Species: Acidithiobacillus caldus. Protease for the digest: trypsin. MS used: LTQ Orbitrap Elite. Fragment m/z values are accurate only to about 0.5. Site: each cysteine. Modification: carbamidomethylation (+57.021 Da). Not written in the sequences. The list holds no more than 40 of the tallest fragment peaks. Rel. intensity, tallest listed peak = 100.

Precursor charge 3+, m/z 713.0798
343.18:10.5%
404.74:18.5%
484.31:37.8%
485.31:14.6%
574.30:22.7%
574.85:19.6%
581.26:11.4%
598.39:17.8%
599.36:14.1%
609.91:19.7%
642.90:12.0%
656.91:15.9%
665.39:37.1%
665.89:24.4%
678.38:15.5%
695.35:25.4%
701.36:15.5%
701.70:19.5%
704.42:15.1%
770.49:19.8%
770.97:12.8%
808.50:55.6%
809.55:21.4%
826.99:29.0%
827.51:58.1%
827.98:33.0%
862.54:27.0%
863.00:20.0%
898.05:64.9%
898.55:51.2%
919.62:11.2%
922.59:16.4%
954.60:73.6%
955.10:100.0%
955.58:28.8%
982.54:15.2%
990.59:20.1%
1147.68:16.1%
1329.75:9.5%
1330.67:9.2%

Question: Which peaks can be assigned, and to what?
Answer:
y4	484.31
y7	808.50
y7(2+)	404.74
y8	922.59
y10	1147.68
y10(2+)	574.30
y11(2+)	609.91
y12(2+)	678.38
y14(2+)	770.49
y15(2+)	826.99
y16(2+)	862.54
y17(2+)	898.05
y18(2+)	954.60
b3	343.18
b6	598.39
b9	919.62
b10	990.59
b13	1329.75
b13(2+)	665.39
b19(2+)	982.54
b6-NH3	581.26
y7 M+1	809.55
b13 M+1	1330.67

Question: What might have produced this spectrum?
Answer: TQLAAILAHAPQNPNIPVLR (99%)

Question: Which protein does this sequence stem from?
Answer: Capsule biosynthesis protein (BAE27_07355, A0A1E7YN17), residues 239 to 258.

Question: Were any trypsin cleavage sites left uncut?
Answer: Missed cleavages: none.

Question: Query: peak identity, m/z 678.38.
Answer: m/z 678.38 = y12(2+); the last 12 residues (HAPQNPNIPVLR), charge 2+.